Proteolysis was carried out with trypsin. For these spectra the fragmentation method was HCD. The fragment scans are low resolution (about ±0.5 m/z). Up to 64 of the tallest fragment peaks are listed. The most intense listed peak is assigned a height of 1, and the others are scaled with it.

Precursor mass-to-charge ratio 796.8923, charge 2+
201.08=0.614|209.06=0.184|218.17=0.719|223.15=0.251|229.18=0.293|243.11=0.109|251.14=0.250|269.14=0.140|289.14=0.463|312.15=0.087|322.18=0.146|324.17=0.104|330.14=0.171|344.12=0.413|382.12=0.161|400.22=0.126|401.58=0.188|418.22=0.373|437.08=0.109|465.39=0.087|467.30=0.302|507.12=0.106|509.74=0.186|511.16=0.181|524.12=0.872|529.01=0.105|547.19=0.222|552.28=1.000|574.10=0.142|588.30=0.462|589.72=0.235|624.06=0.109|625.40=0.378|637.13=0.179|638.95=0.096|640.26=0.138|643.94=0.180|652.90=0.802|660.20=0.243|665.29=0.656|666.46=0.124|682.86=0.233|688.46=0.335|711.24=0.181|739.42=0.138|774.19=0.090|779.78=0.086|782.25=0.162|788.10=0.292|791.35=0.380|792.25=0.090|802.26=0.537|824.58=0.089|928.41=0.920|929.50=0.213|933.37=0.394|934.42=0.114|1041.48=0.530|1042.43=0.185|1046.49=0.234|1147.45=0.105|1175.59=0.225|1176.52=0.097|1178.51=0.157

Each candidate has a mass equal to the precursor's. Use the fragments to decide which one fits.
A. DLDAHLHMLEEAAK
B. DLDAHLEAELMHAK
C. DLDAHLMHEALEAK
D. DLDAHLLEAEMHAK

Answer: A, DLDAHLHMLEEAAK.

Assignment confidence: 0.99
Peaks accounted for: a2 201.08 | y2 218.17 | b2 229.18 | y3 289.14 | b3 344.12 | y4-H2O 400.22 | y4 418.22 | b8^2 467.30 | y5 547.19 | b5 552.28 | b10^2 588.30 | y10^2 589.72 | y11^2 625.40 | b11^2 652.90 | y6 660.20 | b6 665.29 | b6 M+1 666.46 | y12^2 682.86 | b12^2 688.46 | y13^2 739.42 | prec-H2O^2 788.10 | y7 791.35 | y7 M+1 792.25 | b7 802.26 | y8 928.41 | y8 M+1 929.50 | b8 933.37 | b8 M+1 934.42 | y9 1041.48 | y9 M+1 1042.43 | b9 1046.49 | b10 1175.59 | b10 M+1 1176.52 | y10 1178.51